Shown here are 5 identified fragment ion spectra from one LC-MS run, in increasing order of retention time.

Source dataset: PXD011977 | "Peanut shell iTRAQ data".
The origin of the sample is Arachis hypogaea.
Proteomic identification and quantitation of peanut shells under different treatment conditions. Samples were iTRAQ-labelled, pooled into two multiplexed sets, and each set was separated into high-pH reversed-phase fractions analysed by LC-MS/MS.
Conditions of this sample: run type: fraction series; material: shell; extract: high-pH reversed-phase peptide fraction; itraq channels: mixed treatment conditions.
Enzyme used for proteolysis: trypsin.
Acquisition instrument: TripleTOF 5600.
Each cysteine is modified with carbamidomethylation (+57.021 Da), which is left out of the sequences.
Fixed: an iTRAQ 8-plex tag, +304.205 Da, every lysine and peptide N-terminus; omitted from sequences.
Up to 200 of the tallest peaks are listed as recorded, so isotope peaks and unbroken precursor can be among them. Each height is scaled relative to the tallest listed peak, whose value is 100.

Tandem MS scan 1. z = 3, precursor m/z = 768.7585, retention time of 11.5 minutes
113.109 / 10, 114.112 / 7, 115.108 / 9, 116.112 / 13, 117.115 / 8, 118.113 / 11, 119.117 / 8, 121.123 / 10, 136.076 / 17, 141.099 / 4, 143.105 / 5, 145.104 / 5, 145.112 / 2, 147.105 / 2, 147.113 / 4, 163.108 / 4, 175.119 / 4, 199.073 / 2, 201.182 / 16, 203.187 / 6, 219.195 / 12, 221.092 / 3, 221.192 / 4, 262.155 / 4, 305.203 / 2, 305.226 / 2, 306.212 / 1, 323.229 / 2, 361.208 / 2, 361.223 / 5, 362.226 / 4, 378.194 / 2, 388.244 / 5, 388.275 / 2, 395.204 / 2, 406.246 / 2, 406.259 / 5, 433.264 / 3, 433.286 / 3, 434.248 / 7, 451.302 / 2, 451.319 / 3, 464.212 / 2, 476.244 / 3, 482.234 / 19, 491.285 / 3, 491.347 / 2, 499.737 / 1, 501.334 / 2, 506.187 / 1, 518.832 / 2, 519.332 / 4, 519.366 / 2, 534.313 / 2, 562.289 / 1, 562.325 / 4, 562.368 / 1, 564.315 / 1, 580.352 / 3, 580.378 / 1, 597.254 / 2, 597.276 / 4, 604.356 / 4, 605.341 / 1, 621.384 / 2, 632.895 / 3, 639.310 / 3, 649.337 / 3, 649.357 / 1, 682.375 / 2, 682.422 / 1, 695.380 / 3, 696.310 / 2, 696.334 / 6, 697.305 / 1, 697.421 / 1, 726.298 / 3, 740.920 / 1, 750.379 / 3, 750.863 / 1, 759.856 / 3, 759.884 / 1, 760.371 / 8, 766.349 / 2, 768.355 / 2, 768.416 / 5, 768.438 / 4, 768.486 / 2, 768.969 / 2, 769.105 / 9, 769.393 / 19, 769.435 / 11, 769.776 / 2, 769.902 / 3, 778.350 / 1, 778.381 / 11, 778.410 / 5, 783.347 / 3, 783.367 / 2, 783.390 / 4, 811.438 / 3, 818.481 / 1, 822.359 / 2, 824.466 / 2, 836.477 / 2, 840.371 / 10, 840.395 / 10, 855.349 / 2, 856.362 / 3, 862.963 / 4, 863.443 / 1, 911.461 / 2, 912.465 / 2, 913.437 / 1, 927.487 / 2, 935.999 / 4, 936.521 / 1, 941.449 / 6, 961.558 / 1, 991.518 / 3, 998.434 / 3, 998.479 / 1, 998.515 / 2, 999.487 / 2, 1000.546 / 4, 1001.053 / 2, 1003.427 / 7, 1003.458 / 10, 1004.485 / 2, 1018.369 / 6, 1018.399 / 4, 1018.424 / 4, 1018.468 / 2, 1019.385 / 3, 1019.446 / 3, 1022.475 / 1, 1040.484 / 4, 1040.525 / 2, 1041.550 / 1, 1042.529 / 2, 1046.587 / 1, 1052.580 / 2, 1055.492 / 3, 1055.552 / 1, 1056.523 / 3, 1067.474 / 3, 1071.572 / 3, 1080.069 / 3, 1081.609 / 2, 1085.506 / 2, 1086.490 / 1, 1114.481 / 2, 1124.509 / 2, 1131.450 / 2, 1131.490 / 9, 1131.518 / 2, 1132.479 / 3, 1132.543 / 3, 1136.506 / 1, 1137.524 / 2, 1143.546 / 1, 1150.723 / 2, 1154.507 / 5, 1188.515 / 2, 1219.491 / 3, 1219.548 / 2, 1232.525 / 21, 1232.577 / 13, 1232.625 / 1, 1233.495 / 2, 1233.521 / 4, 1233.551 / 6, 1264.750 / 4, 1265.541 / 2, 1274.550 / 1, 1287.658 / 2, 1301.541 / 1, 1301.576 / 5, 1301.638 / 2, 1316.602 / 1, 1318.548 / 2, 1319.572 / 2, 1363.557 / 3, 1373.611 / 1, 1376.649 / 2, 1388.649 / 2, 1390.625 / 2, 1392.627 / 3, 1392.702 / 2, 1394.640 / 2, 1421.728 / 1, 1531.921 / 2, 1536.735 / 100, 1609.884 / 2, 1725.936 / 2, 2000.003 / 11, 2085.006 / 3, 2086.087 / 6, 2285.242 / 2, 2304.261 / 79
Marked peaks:
y1: 451.319
y2: 580.352
y3: 695.380
y5: 911.461
y6: 1040.525
y11++: 935.999
b1: 434.248
b2: 491.285
b3: 604.356
b4++: 518.832
b6: 1264.750
b6++: 632.895
b8++: 740.920
b9: 1609.884
b10++: 862.963
b11++: 927.487
y6-H2O: 1022.475
y7-H2O: 1137.524
a1: 406.259
precursor: 2304.261
reporter ion: 113.109
reporter ion: 114.112
reporter ion: 115.108
reporter ion: 116.112
reporter ion: 117.115
reporter ion: 118.113
reporter ion: 119.117
reporter ion: 121.123
Suggested sequence: EGLKLDESEDEK (fairly high, 90%)
Modifications: only the fixed ones; Formula: C78[13C]21H166N23[15N]3O35; Calculated monoisotopic mass: 2303.2624 Da; Matched intensity: 23%

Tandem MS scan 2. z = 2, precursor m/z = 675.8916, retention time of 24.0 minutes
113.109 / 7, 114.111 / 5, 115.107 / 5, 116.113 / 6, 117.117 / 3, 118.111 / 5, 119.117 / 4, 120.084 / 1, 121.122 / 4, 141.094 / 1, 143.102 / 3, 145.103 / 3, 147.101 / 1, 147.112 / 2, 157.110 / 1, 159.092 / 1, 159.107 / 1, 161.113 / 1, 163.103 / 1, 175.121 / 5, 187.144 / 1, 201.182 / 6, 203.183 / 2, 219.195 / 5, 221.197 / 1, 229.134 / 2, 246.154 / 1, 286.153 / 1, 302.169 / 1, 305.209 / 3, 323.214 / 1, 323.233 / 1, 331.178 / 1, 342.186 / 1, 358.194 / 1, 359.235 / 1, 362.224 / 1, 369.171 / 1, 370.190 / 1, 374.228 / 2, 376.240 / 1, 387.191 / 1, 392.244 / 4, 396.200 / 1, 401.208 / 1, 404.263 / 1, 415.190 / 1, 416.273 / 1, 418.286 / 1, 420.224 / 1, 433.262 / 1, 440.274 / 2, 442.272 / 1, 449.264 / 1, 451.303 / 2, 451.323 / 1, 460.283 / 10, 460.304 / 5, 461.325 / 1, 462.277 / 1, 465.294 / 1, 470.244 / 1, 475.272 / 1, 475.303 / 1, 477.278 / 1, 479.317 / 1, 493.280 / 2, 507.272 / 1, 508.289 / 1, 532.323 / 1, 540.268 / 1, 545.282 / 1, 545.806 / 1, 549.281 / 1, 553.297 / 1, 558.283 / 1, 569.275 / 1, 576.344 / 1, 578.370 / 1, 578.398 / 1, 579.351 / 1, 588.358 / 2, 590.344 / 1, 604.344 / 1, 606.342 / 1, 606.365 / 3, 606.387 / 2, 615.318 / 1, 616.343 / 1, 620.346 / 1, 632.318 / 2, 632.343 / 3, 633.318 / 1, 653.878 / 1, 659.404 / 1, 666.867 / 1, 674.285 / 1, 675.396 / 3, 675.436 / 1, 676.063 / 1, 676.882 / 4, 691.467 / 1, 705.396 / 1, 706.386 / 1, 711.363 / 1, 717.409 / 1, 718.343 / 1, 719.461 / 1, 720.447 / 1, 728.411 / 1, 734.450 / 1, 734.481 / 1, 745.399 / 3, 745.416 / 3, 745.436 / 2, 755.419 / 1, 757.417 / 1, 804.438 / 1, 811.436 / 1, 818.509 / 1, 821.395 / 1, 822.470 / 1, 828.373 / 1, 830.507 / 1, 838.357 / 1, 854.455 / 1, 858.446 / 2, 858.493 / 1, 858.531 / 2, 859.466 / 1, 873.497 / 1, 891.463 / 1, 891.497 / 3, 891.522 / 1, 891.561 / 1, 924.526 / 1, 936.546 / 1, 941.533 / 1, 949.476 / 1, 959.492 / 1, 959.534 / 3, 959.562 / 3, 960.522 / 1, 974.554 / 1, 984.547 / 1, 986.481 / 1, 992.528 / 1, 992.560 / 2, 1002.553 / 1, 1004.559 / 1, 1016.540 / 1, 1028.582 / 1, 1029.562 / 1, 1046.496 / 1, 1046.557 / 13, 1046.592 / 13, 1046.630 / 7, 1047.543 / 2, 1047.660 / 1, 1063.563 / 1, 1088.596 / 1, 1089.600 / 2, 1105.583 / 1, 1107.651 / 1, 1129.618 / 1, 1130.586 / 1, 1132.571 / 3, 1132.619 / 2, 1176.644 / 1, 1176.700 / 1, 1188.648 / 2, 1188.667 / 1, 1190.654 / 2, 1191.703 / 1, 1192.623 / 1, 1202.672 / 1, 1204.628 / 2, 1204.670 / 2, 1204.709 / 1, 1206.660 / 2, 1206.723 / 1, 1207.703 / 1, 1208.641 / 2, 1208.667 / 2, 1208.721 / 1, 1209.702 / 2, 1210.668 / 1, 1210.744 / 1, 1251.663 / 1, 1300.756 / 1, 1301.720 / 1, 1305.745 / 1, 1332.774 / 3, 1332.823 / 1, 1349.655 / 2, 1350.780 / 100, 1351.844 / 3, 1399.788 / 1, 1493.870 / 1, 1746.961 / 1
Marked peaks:
y1: 175.121
y2: 246.154
y3: 359.235
y4: 460.283
y6: 632.343
y7: 745.416
y8: 858.493
y9: 959.562
b1: 392.244
b3: 606.387
b4: 719.461
b6: 891.497
b7: 992.560
b9: 1176.700
y2-NH3: 229.134
y4-H2O: 442.272
y5-NH3: 558.283
y6-NH3: 615.318
y9-H2O: 941.533
b2-H2O: 475.272
b3-H2O: 588.358
b6-H2O: 873.497
b7-H2O: 974.554
a2: 465.294
a4: 691.467
reporter ion: 113.109
reporter ion: 114.111
reporter ion: 115.107
reporter ion: 116.113
reporter ion: 117.117
reporter ion: 118.111
reporter ion: 119.117
reporter ion: 121.122
Suggested sequence: STIIGDTLAR (fairly high, 90%)
Modifications: only the fixed ones; Formula: C51[13C]7H103N16[15N]O19; Calculated monoisotopic mass: 1349.7821 Da; Matched intensity: 21%

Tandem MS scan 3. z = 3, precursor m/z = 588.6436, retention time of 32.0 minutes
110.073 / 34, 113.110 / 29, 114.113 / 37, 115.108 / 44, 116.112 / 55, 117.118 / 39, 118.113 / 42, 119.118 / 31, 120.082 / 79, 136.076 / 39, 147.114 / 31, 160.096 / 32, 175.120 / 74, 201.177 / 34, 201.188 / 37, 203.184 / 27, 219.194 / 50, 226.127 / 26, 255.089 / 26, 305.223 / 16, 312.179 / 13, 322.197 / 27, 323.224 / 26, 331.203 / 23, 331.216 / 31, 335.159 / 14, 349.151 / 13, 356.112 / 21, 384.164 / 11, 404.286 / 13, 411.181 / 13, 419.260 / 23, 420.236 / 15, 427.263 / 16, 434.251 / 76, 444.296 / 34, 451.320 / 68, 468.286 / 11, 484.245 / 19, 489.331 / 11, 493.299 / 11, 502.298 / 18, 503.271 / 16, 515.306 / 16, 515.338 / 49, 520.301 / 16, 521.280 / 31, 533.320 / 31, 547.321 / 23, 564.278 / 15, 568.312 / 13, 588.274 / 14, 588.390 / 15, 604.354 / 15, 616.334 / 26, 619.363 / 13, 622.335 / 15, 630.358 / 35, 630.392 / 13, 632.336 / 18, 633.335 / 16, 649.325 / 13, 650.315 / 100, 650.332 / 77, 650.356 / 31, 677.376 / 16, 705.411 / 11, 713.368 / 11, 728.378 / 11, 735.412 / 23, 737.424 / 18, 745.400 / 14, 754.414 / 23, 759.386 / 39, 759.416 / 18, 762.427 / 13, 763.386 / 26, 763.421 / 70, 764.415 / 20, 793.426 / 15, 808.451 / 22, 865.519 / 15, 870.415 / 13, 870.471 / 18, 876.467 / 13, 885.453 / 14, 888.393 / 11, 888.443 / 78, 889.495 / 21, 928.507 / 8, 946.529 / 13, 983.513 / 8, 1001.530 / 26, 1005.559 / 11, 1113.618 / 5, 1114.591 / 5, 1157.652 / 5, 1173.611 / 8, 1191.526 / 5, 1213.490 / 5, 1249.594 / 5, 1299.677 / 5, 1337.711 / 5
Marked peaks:
y1: 175.120
y3: 331.203
y4: 444.296
y5: 515.338
y6: 630.358
y7: 759.386
y8: 888.443
y9: 1001.530
y10: 1114.591
y11++: 622.335
b1: 434.251
b2: 521.280
b3: 650.332
b4: 763.421
b6: 1005.559
b8: 1249.594
y4-NH3: 427.263
y8-H2O: 870.415
y9-H2O: 983.513
b2-H2O: 503.271
b4-H2O: 745.400
a2: 493.299
reporter ion: 113.110
reporter ion: 114.113
reporter ion: 115.108
reporter ion: 116.112
reporter ion: 117.118
reporter ion: 118.113
reporter ion: 119.118
Suggested sequence: ESELIEEDALGVR (high, 99%)
Modifications: only the fixed ones; Formula: C68[13C]7H126N19[15N]O28; Calculated monoisotopic mass: 1762.9256 Da; Matched intensity: 39%

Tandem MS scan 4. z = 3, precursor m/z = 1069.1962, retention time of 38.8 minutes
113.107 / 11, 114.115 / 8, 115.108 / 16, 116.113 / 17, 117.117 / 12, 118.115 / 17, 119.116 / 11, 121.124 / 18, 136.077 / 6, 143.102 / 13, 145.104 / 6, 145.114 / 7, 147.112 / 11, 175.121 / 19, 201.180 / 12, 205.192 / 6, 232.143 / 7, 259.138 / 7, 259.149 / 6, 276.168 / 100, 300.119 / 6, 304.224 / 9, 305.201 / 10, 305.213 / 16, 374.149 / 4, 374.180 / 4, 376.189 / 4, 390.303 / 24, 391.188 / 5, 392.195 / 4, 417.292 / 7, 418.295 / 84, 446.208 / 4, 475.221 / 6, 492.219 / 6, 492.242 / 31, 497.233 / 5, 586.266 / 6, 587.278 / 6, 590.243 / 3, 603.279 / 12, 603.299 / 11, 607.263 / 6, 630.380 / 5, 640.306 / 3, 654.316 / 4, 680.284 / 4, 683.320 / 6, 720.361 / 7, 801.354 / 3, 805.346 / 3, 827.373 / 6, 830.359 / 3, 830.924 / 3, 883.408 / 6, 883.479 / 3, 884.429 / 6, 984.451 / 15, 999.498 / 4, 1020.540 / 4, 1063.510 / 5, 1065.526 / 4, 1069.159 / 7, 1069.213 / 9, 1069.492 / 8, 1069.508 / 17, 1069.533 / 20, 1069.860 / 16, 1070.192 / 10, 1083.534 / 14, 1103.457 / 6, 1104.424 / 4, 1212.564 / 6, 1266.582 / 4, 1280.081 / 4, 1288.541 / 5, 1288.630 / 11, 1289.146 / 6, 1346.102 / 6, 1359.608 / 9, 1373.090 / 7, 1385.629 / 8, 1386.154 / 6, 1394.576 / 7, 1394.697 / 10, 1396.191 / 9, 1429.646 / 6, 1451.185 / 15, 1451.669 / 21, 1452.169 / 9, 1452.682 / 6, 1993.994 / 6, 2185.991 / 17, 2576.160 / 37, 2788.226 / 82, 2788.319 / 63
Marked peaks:
y1: 175.121
y2: 276.168
y3: 391.188
y4: 492.242
y5: 607.263
y6: 720.361
y7: 883.408
y8: 984.451
y9: 1083.534
y10: 1212.564
y20: 2185.991
y23: 2576.160
y24++: 1346.102
y25: 2788.226
b1: 418.295
b3: 630.380
b13++: 830.924
b16: 1993.994
y2-NH3: 259.138
y4-NH3: 475.221
y5-NH3: 590.243
y9-H2O: 1065.526
y23-NH3++: 1280.081
y25-H2O++: 1385.629
a1: 390.303
precursor-NH3+++: 1063.510
internal PDS: 300.119
internal PPSNT: 497.233
imm Y: 136.077
cleaved tag: 305.213
reporter ion: 113.107
reporter ion: 114.115
reporter ion: 115.108
reporter ion: 116.113
reporter ion: 117.117
reporter ion: 118.115
reporter ion: 119.116
Suggested sequence: IPDSFRPPSNTGSGEFEVTYLDTDTR (high, 99%)
Modifications: only the fixed ones; Formula: C133[13C]7H213N36[15N]O49; Calculated monoisotopic mass: 3204.5518 Da; Matched intensity: 55%

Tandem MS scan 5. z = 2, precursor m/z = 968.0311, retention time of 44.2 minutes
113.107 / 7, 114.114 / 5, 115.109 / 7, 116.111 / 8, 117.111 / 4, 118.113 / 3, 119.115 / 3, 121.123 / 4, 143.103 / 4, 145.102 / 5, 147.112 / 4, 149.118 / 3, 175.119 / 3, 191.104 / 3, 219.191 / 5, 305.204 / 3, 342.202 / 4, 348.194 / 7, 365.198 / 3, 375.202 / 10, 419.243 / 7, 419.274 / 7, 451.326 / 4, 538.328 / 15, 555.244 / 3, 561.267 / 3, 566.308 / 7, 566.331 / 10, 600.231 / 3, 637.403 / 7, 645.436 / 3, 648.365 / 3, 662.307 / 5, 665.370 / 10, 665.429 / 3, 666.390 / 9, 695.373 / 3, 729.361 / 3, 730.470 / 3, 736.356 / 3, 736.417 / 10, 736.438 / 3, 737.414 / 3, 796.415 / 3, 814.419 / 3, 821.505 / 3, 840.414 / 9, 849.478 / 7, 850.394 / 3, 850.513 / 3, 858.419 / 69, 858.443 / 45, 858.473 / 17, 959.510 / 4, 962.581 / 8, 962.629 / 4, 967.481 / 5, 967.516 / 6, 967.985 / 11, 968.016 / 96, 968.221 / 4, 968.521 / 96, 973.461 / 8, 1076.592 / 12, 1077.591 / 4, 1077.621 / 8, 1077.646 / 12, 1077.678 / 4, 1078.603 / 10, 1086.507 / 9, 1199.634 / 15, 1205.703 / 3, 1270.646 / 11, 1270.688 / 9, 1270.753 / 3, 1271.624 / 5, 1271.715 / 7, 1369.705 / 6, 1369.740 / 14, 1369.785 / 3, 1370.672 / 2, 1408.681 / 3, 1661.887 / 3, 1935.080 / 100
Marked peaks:
y1: 175.119
y3: 375.202
y5: 561.267
y6: 662.307
y8: 858.443
y9: 973.461
y11: 1199.634
y12: 1270.646
y13: 1369.740
b2: 566.331
b4: 736.438
b6: 962.581
b7: 1077.621
y8-H2O: 840.414
b3-NH3: 648.365
a2: 538.328
a3: 637.403
precursor-NH3++: 959.510
internal ILD: 342.202
reporter ion: 113.107
reporter ion: 114.114
reporter ion: 115.109
reporter ion: 116.111
reporter ion: 117.111
reporter ion: 118.113
reporter ion: 119.115
Suggested sequence: NFVAILDPVTGEAER (high, 99%)
Modifications: only the fixed ones; Formula: C79[13C]7H139N22[15N]O27; Calculated monoisotopic mass: 1934.0416 Da; Matched intensity: 26%; Source protein: La protein (Ahy_B10g104983, A0A444X700); Residues: 402-416